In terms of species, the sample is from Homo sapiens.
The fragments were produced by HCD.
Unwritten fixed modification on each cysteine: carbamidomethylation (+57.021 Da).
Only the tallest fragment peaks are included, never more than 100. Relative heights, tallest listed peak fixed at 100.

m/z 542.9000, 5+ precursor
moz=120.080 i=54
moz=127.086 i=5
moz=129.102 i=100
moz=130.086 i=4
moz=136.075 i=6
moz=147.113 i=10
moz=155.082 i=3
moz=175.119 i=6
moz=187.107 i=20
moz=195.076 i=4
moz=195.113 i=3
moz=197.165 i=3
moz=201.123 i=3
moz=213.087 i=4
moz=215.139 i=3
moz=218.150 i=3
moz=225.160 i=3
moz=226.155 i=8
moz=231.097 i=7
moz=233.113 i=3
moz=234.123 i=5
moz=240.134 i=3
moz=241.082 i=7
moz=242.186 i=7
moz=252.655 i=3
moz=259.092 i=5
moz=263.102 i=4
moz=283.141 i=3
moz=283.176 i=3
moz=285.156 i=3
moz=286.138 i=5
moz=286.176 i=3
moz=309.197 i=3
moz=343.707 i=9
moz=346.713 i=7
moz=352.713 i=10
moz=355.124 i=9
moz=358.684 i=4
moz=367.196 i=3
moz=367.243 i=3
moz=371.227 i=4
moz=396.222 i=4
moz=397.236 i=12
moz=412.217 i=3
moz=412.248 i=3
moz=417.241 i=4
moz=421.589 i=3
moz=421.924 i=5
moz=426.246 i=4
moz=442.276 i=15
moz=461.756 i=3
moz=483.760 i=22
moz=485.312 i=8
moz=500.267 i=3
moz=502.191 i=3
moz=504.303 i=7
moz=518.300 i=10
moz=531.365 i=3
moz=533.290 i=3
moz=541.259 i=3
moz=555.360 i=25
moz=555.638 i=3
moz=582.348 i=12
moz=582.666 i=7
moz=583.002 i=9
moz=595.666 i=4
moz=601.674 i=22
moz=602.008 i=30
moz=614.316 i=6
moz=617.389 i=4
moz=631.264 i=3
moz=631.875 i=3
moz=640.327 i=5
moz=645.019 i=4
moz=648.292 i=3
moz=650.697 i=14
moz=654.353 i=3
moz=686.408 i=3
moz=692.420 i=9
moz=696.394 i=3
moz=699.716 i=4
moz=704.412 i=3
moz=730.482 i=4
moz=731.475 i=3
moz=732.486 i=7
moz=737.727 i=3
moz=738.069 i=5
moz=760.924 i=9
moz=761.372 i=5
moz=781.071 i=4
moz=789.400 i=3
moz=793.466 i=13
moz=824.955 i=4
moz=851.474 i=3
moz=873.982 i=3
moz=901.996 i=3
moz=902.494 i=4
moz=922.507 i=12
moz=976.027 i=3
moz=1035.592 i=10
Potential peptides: {"LKEENFFGPKEEVKLETHIRVPA": "secure"}
Molecular formula: C124H196N32O36; Calculated mass: 2709.4490 Da; Mass error: +5.4 ppm; Intensity explained: 52%; Bonds covered: 19 of 22; Species: Homo sapiens; Residues the ladder does not order: L1-K2, P9-K10, P22-A23
What each peak is: immonium F (120.080) | y16+++ isotope (602.008) | y5 (555.360) | y16+++ (601.674) | y2 (187.107) | y4 (442.276) | y17+++ (650.697) | y7 (793.466) | y7++ (397.236) | y10++ (582.348) | y8 (922.507) | y9++ (518.300) | y9 (1035.592) | y13++ (760.924) | y6 (692.420) | y15+++ isotope (583.002) | int PK (226.155) | y6++ (346.713) | b2 (242.186) | y15+++ (582.666) | int EE-H2O (241.082) | int ET (231.097) | b5 (614.316) | int EE (259.092) | int GP-CO (127.086) | b6 (761.372) | y18+++ (699.716) | int ET-H2O (213.087) | b3 (371.227) | int GP (155.082) | y11++ (631.875) | int GPKE (412.217) | int GPK (283.176) | y8++ (461.756) | b4 (500.267) | y3 (286.176) | y11+++ (421.589) | b2-NH3 (225.160) | y12++ (696.394) | y19+++ (737.727)